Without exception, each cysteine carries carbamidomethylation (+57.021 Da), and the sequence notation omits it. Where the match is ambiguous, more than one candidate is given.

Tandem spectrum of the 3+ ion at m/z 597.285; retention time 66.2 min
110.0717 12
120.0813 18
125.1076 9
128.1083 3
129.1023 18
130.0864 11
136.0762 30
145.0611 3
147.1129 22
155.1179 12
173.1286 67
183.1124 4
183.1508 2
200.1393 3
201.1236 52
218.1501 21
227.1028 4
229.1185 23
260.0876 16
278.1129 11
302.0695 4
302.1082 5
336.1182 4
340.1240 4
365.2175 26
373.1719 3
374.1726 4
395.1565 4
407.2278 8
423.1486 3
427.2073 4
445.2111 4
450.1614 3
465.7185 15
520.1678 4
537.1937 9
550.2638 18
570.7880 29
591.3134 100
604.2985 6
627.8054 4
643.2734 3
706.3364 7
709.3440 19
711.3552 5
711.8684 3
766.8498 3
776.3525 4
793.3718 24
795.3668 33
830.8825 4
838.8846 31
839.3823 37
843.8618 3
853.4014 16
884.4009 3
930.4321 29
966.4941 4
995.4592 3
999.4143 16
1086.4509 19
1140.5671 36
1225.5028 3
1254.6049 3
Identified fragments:
147.1129 → y1
218.1501 → y2
365.2175 → y3
183.1124 → y3++
591.3134 → y5
706.3364 → y6
793.3718 → y7
930.4321 → y8
465.7185 → y8++
1140.5671 → y10
570.7880 → y10++
1254.6049 → y11
627.8054 → y11++
709.3440 → y12++
766.8498 → y13++
795.3668 → y14++
838.8846 → y15++
201.1236 → b2
373.1719 → b4
129.1023 → y1-H2O
130.0864 → y1-NH3
200.1393 → y2-H2O
776.3525 → y7-NH3
173.1286 → a2
145.0611 → internal SG
227.1028 → internal PE
260.0876 → internal SGD
278.1129 → internal YN
336.1182 → internal GDY
340.1240 → internal HSD
374.1726 → internal PEF
423.1486 → internal SGDY
445.2111 → internal PEFA
450.1614 → internal GDYN
550.2638 → internal PLHSD
110.0717 → H immonium
120.0813 → F immonium
136.0762 → Y immonium
839.3823 → y15++ M+1
Suggested sequence: LSGDYNPLHSDPEFAK
Match confidence: 0.99
Elemental formula: C80H116N20O27
Calculated monoisotopic mass: 1788.8319 Da
Backbone bonds with an ion: 13 of 15
Neutral mass: 1788.833 Da
Stretches of unproven order: P7-L8, P12-E13

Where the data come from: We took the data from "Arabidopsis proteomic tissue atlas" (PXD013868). The sample was sourced from Arabidopsis thaliana. Experimental condition: strain: Columbia-0; genotype: wild type. The protease here was trypsin. Fragmentation was carried out by HCD, with Q Exactive HF as the instrument.